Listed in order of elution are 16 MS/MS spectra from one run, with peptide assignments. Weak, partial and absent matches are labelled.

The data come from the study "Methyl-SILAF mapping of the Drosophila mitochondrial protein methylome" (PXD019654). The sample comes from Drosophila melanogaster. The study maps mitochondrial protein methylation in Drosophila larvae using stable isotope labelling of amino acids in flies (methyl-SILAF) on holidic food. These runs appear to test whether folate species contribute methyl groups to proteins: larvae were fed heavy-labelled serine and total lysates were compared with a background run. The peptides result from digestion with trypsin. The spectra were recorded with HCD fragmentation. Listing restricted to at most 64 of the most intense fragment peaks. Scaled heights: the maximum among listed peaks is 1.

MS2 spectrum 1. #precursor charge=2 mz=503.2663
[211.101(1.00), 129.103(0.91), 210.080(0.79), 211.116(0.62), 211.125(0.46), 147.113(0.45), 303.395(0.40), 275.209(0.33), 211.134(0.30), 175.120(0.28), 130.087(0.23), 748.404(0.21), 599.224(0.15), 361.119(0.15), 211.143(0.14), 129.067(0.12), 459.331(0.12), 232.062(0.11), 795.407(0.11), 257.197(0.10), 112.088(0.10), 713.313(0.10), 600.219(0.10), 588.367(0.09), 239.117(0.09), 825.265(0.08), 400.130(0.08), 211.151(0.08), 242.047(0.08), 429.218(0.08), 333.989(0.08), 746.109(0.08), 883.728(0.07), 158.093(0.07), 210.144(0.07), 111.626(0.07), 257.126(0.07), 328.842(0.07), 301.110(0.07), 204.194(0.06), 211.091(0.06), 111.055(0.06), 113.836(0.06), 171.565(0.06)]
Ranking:
- QQC(+57.02)EAIKK with an M+1 precursor, probability 99%
Fragment assignments: 129.103 is y1-18, 130.087 is y1-17, 147.113 is y1, 239.117 is b2-18, 257.126 is b2, 257.197 is y2-18, 275.209 is y2, 361.119 is internal C(+57.02)EA, 400.130 is b3-17, 459.331 is y4, 599.224 is b5-18, 748.404 is y6

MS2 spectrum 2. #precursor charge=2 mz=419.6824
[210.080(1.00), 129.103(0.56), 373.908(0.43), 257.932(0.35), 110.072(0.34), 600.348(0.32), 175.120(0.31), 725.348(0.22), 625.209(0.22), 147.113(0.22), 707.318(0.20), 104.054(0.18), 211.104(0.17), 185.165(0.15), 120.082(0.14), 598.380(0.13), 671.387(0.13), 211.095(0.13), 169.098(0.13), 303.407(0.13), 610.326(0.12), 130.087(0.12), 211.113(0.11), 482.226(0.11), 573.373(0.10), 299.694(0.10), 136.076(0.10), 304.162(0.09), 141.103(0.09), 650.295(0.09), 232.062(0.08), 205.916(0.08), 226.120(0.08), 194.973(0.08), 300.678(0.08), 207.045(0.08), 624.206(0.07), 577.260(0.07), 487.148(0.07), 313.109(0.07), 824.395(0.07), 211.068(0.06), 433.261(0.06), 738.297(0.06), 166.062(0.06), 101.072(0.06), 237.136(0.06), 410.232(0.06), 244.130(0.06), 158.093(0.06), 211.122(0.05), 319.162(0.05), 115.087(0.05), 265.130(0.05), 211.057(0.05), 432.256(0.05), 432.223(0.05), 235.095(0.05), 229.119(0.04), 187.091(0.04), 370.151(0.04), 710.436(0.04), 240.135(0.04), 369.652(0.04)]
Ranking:
- MGSMQER, probability 85%
- something unlisted, probability 15%
Fragment assignments: 101.072 is imm. Q, 104.054 is imm. M, 158.093 is y1-17, 175.120 is y1, 304.162 is y2, 432.223 is y3, 650.295 is y5, 707.318 is y6

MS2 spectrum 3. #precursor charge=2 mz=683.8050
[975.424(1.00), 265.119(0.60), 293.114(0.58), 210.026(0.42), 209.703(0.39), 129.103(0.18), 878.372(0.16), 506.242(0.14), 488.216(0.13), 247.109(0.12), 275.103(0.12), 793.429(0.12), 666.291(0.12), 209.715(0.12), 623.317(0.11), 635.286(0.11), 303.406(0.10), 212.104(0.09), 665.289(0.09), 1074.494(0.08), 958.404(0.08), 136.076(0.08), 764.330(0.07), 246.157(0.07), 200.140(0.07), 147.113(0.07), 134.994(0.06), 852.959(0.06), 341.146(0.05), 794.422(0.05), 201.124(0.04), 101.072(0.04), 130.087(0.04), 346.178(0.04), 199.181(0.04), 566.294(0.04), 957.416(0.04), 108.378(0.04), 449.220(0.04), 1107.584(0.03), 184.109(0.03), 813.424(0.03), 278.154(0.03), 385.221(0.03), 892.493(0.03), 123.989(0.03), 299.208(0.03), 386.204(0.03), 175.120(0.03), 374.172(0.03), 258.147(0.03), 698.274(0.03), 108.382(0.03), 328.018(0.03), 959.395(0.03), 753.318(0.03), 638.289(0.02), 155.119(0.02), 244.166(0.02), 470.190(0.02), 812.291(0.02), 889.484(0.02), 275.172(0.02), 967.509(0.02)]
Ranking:
- EYVPNEEGGNMK, probability 99%
Fragment assignments: 129.103 is y1-18, 130.087 is y1-17, 136.076 is imm. Y, 147.113 is y1, 184.109 is internal PN-28, 212.104 is internal PN, 265.119 is a2, 275.103 is b2-18, 278.154 is y2, 293.114 is b2, 341.146 is internal PNE, 374.172 is b3-18, 449.220 is y4, 470.190 is internal PNEE, 488.216 is y9(2+), 506.242 is y5, 635.286 is y6, 764.330 is y7, 878.372 is y8, 957.416 is y9-18, 958.404 is y9-17, 1074.494 is y10

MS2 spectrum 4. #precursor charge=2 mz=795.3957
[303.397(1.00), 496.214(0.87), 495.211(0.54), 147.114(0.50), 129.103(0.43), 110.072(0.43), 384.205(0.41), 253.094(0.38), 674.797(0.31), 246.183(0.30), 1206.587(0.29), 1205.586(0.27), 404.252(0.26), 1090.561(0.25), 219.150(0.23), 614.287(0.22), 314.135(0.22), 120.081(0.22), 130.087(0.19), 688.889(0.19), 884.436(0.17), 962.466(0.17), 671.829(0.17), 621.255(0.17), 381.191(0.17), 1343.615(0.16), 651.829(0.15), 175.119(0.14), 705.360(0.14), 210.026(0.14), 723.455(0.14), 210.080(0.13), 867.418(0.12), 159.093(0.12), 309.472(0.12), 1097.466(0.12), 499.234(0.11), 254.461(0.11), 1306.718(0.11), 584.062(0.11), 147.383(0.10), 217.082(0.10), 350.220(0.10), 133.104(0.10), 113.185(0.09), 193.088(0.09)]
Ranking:
- FVHDKQEWDSAVK with an M+1 precursor, probability 99%
Fragment assignments: 110.072 is imm. H, 120.081 is imm. F, 129.103 is y1-18, 130.087 is y1-17, 147.114 is y1, 159.093 is imm. W, 219.150 is a2, 246.183 is y2, 381.191 is internal HDK, 384.205 is b3, 404.252 is y4, 499.234 is b4, 671.829 is y11(2+), 705.360 is y6, 884.436 is b7, 962.466 is y8, 1090.561 is y9, 1205.586 is y10, 1206.587 is y10 M+1, 1343.615 is b11

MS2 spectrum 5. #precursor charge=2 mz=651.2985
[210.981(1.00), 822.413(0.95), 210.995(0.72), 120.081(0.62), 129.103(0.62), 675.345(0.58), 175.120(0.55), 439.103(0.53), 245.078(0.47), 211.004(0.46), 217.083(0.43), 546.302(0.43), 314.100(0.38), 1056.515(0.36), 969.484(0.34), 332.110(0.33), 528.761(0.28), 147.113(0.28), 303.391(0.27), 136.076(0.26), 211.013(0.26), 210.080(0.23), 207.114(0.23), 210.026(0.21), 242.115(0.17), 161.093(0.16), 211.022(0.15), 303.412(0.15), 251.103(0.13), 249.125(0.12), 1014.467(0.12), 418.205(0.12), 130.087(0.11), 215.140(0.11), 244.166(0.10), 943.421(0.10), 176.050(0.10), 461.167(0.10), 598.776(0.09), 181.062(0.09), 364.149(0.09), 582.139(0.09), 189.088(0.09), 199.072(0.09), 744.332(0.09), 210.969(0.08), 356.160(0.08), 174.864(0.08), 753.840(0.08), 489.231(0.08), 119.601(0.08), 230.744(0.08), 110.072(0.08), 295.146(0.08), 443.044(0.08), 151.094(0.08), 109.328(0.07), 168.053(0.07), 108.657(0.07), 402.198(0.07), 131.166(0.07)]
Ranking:
- DESFFEKNER with an M+1 precursor, probability 99%
Fragment assignments: 120.081 is imm. F, 175.120 is y1, 217.083 is a2, 245.078 is b2, 295.146 is internal FF, 314.100 is b3-18, 332.110 is b3, 364.149 is internal ESF, 418.205 is y3, 461.167 is b4-18, 528.761 is y8(2+), 546.302 is y4, 675.345 is y5, 822.413 is y6, 969.484 is y7, 1056.515 is y8

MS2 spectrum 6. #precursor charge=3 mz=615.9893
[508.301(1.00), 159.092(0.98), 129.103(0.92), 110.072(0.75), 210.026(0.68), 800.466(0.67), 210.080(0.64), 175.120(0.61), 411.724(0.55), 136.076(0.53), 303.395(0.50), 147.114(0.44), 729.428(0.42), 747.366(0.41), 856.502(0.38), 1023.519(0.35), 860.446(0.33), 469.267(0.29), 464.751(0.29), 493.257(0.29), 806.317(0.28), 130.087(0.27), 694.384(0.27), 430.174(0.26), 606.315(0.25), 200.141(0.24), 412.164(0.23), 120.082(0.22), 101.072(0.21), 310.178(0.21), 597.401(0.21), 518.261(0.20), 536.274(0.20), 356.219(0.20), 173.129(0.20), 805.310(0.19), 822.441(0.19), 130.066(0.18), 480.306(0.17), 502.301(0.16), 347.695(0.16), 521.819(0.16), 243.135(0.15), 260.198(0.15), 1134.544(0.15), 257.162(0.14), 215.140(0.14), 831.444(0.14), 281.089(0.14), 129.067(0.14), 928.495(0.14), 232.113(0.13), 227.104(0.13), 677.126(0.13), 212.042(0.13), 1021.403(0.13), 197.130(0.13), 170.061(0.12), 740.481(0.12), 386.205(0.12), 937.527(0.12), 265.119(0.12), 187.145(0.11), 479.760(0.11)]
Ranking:
- RITHWQYLTQDQQK with an M+1 precursor, probability 99%
Fragment assignments: 101.072 is imm. Q, 110.072 is imm. H, 129.103 is y1-18, 130.087 is y1-17, 136.076 is imm. Y, 147.114 is y1, 159.092 is imm. W, 257.162 is y2-18, 347.695 is b5(2+), 386.205 is y3-17, 411.724 is b6(2+), 480.306 is a4, 493.257 is b7(2+), 508.301 is b4, 518.261 is y4, 694.384 is b5, 747.366 is y6, 822.441 is b6, 860.446 is y7, 1023.519 is y8, 1134.544 is y9-17

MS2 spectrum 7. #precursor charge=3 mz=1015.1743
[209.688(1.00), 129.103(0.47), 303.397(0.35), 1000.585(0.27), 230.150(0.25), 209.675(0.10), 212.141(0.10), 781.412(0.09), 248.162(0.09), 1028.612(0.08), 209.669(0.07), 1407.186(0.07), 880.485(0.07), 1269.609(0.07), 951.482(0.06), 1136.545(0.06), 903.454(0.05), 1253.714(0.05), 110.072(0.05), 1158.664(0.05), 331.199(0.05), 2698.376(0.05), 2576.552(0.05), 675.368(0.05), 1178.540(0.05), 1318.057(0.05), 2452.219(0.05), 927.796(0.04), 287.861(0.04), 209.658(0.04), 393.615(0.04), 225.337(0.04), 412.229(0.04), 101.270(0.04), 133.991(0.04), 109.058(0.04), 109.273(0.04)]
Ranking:
- TKTSSGIEFNTAGHSNQESGKVFGSLETK with an M+2 precursor, probability 55%
- TKTSSGIEFNTAGHSN(+0.98)QESGKVFGSLETK with an M+1 precursor, probability 20%
- TKTSSGIEFN(+0.98)TAGHSNQESGKVFGSLETK with an M+1 precursor, probability 5%
- TKTSSGIEFNTAGHSNQ(+0.98)ESGKVFGSLETK with an M+1 precursor, probability 5%
Deamidation and a 13C precursor both add about 1 Da.
Fragment assignments (first sequence): 110.072 is imm. H, 129.103 is y1-18, 212.141 is b2-18, 230.150 is b2, 248.162 is y2, 331.199 is b3, 675.368 is b7, 781.412 is y7, 880.485 is y8, 951.482 is b9

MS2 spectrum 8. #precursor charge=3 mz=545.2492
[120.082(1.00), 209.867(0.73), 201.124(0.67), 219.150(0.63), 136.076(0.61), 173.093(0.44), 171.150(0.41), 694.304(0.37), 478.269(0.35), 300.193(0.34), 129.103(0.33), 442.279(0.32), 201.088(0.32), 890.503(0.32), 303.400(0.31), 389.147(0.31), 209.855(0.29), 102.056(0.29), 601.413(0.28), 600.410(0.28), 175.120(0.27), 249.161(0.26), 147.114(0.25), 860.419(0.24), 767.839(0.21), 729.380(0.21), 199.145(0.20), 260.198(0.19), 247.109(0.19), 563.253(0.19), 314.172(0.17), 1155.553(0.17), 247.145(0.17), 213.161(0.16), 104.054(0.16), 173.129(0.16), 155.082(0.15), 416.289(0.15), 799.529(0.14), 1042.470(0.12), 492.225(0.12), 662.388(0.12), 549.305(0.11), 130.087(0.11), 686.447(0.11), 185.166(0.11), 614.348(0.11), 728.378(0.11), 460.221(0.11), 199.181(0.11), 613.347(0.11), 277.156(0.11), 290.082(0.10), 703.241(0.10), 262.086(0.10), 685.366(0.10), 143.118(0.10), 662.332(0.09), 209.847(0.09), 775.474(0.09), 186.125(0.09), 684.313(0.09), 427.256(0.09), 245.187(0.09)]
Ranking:
- VFFDMTADNEPLGR plus a sodium ion in place of a proton (+21.982 Da), site not determined, probability 40%
- something unlisted, probability 60%
Fragment assignments: 102.056 is imm. E, 104.054 is imm. M, 120.082 is imm. F, 175.120 is y1, 219.150 is a2, 247.145 is b2, 277.156 is y5-18(2+), 442.279 is y4, 563.253 is y10(2+), 685.366 is y6, 694.304 is y12(2+), 767.839 is y13(2+)

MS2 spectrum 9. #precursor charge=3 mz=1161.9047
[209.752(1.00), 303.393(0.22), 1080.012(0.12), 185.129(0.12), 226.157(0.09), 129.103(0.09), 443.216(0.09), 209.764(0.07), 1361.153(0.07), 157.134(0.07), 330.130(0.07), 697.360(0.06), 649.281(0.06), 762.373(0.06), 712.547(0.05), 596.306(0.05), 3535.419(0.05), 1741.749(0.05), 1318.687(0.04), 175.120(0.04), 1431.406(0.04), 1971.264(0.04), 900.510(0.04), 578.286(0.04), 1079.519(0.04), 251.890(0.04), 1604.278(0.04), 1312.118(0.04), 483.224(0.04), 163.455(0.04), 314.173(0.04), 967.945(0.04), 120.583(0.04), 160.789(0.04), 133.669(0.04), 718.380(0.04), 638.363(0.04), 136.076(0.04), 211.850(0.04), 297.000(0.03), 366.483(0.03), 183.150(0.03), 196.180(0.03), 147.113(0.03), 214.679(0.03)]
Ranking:
- IAEEYGVVVTFDPKPMEGQWNGAGAHTNFSTK with an M+3 precursor, probability 80%
- IAEEYGVVVTFDPKPMEGQWN(+0.98)GAGAHTNFSTK with an M+2 precursor, probability 10%
Deamidation and a 13C precursor both add about 1 Da.
Fragment assignments (first sequence): 129.103 is y1-18, 136.076 is imm. Y, 147.113 is y1, 157.134 is a2, 185.129 is b2, 314.173 is b3, 443.216 is b4, 596.306 is y5, 697.360 is y6, 762.373 is b7, 1079.519 is y20(2+), 1080.012 is y20(2+) M+1

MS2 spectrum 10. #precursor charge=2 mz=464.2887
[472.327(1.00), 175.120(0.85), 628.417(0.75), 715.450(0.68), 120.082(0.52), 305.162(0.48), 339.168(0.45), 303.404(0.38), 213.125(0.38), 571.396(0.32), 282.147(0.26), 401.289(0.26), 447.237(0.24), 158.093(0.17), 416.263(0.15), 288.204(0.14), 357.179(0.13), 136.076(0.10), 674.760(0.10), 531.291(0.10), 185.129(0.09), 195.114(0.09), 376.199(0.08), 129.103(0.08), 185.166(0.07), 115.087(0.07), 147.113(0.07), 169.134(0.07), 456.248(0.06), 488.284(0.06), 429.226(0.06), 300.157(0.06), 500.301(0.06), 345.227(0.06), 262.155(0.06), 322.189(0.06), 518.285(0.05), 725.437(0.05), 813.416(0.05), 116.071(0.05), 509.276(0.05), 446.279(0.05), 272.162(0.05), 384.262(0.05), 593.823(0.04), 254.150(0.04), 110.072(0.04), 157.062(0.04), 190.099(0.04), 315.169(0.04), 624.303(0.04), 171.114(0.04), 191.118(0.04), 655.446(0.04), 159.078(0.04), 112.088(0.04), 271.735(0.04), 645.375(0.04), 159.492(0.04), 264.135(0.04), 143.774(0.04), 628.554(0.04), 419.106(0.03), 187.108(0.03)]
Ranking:
- (+27.99)-LASGVALLR, probability 90%
Fragment assignments: 112.088 is imm. R-17, 158.093 is y1-17, 159.078 is internal AS, 171.114 is internal VA, 175.120 is y1, 185.129 is a2, 195.114 is b2-18, 213.125 is b2, 272.162 is a3, 282.147 is b3-18, 288.204 is y2, 300.157 is b3, 315.169 is internal ASGV, 339.168 is b4-18, 357.179 is b4, 384.262 is y3-17, 401.289 is y3, 456.248 is b5, 472.327 is y4, 509.276 is b6-18, 571.396 is y5, 628.417 is y6, 715.450 is y7

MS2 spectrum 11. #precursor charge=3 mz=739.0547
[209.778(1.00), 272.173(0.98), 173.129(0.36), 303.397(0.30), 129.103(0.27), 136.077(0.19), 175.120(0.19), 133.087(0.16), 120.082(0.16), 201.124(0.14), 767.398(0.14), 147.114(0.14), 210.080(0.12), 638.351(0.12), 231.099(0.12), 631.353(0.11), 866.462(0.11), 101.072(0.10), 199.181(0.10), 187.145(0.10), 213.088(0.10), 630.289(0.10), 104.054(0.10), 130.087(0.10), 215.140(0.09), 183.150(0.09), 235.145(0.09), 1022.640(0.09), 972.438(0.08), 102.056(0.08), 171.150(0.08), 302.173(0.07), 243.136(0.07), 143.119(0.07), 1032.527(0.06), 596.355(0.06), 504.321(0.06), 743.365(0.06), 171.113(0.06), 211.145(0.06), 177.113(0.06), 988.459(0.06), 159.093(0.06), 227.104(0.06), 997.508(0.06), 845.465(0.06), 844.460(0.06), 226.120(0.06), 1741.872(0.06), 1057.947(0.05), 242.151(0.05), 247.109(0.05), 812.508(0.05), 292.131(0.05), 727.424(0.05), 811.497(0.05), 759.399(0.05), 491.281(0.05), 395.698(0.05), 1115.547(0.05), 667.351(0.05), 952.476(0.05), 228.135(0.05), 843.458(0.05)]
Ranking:
- SITEVELLDKINDLNEDPR with an M+2 precursor, probability 90%
Fragment assignments: 102.056 is imm. E, 173.129 is a2, 175.120 is y1, 201.124 is b2, 272.173 is y2, 302.173 is b3, 630.289 is y5, 743.365 is y6, 972.438 is y8

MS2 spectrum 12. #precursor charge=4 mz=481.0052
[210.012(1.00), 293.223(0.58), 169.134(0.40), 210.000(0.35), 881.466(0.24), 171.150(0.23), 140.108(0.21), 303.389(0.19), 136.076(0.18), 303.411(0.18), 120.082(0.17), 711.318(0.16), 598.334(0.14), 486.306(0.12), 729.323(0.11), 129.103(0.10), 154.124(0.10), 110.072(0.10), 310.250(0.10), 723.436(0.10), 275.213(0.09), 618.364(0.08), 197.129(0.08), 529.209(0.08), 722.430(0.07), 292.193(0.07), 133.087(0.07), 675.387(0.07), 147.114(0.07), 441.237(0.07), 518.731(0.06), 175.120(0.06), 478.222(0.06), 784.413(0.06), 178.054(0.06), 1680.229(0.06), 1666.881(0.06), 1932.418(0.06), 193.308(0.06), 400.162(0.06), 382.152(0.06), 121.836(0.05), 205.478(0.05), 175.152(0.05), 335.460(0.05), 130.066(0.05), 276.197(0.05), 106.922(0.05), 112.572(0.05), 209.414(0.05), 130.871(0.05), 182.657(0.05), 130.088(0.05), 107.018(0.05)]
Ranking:
- HFDEISIPVPWGHISGK with an M+2 precursor, probability 90%
Fragment assignments: 110.072 is imm. H, 120.082 is imm. F, 129.103 is y1-18, 130.088 is y1-17, 147.114 is y1, 382.152 is b3-18, 400.162 is b3, 441.237 is y8(2+), 529.209 is b4, 598.334 is y6, 711.318 is b6-18, 729.323 is b6, 784.413 is y7, 881.466 is y8

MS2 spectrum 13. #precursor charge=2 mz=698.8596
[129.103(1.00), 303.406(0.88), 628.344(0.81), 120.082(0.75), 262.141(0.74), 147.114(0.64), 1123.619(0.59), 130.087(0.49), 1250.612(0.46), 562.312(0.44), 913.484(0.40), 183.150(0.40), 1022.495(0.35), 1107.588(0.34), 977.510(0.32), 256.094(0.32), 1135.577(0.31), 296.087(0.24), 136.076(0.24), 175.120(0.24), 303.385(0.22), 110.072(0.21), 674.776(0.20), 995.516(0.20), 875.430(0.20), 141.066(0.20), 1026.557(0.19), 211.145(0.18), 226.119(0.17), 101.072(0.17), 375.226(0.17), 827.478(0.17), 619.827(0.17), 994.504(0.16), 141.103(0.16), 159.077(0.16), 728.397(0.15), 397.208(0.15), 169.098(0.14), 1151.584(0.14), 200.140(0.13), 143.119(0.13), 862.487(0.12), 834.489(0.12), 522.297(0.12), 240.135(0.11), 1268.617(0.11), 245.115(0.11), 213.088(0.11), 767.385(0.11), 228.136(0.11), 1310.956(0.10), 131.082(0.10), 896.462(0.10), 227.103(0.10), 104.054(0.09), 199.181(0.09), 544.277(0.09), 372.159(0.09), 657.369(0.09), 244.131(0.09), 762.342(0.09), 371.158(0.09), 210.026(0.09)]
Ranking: none found

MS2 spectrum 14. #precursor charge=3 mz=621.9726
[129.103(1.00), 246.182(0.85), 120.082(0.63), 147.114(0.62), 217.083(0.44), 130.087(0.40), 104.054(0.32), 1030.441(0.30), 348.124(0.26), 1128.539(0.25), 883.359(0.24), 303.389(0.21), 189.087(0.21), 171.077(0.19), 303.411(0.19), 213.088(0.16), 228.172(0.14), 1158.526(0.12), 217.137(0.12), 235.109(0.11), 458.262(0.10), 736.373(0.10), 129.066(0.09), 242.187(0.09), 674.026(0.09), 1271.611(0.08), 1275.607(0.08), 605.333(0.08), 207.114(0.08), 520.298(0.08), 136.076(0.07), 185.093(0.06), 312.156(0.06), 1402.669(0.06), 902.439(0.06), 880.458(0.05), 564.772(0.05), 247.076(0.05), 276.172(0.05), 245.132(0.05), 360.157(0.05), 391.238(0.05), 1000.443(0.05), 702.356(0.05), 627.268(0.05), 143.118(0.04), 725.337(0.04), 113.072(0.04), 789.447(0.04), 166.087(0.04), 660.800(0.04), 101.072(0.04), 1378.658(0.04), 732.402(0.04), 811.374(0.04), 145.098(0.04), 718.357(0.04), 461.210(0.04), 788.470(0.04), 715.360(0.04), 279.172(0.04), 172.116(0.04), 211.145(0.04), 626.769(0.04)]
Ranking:
- TDMLKFPEFQFPDVK plus a sodium ion in place of a proton (+21.982 Da), site not determined, probability 90%
Fragment assignments: 101.072 is imm. Q, 104.054 is imm. M, 120.082 is imm. F, 129.103 is y1-18, 130.087 is y1-17, 147.114 is y1, 185.093 is internal PD-28, 189.087 is a2, 213.088 is internal PD, 217.083 is b2, 217.137 is internal ML-28, 228.172 is y2-18, 242.187 is internal LK, 245.132 is internal ML, 246.182 is y2, 247.076 is internal DM, 276.172 is internal KF, 312.156 is internal PDV, 348.124 is b3, 360.157 is internal FPD, 458.262 is y4, 461.210 is b4, 520.298 is internal MLKF, 564.772 is y9(2+), 605.333 is y5, 702.356 is y11(2+), 718.357 is b6-18, 736.373 is b6, 880.458 is y7, 1128.539 is y9, 1275.607 is y10

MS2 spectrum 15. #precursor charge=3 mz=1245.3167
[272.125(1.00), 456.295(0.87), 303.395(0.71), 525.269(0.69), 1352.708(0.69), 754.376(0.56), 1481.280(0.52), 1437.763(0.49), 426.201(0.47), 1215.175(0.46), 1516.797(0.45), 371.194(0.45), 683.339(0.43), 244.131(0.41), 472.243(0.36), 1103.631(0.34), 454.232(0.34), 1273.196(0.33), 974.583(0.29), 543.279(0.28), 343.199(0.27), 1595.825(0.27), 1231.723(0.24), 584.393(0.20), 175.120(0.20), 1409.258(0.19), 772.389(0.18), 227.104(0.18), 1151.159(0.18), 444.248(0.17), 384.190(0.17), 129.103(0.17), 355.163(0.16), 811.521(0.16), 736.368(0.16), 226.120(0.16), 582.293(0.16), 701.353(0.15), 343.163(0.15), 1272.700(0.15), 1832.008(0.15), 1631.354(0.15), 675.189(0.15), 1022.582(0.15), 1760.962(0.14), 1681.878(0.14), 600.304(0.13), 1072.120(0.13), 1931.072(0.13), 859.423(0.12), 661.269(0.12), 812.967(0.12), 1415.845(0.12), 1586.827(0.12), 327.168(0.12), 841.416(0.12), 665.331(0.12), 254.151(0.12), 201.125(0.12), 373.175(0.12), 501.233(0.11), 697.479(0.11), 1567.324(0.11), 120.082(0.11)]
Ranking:
- N(+0.98)GVVTAGTASGIC(+57.02)DGASAVIVASEEALKEYNLKPLAR with an M+1 precursor, probability 90%
Fragment assignments: 175.120 is y1, 201.125 is internal VT, 244.131 is a3, 272.125 is b3, 343.199 is a4, 371.194 is b4, 444.248 is a5, 454.232 is b5-18, 456.295 is y4, 472.243 is b5, 525.269 is b6-18, 543.279 is b6, 582.293 is b7-18, 584.393 is y5, 600.304 is b7, 683.339 is b8-18, 697.479 is y6, 701.353 is b8, 754.376 is b9-18, 772.389 is b9, 811.521 is y7, 841.416 is b10-18, 859.423 is b10, 974.583 is y8, 1022.582 is y18(2+), 1072.120 is y19(2+), 1103.631 is y9, 1151.159 is y21(2+), 1215.175 is y23(2+), 1231.723 is y10, 1272.700 is y24(2+), 1273.196 is y24(2+) M+1, 1352.708 is y25(2+), 1409.258 is y26(2+), 1415.845 is y12, 1437.763 is y27(2+), 1481.280 is y28(2+), 1516.797 is y29(2+), 1567.324 is y30(2+), 1586.827 is y31-18(2+), 1595.825 is y31(2+), 1631.354 is y32(2+), 1681.878 is y33(2+), 1760.962 is y15, 1832.008 is y16, 1931.072 is y17

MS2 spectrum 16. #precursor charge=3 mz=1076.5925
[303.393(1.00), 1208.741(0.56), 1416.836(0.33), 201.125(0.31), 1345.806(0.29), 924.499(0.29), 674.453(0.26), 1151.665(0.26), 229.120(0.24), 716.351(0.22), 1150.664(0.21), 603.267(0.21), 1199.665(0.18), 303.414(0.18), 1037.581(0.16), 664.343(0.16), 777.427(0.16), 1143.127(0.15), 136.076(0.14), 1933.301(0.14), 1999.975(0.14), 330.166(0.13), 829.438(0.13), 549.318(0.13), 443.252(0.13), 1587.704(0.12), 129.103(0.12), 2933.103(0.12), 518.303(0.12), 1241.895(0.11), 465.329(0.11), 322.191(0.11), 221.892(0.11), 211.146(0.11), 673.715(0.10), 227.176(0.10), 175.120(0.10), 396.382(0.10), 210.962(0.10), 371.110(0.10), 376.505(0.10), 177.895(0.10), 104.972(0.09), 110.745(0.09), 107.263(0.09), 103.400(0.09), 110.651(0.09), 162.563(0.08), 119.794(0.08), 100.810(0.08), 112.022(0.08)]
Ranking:
- DITSGELLLSDYQYVIAHPNILAELVALR with an M+1 precursor, probability 90%
Fragment assignments: 136.076 is imm. Y, 175.120 is y1, 201.125 is a2, 229.120 is b2, 322.191 is internal IAH, 330.166 is b3, 603.267 is b6, 716.351 is b7, 829.438 is b8, 924.499 is b9-18, 1143.127 is y20(2+), 1199.665 is y21(2+), 1208.741 is y11, 1345.806 is y12, 1416.836 is y13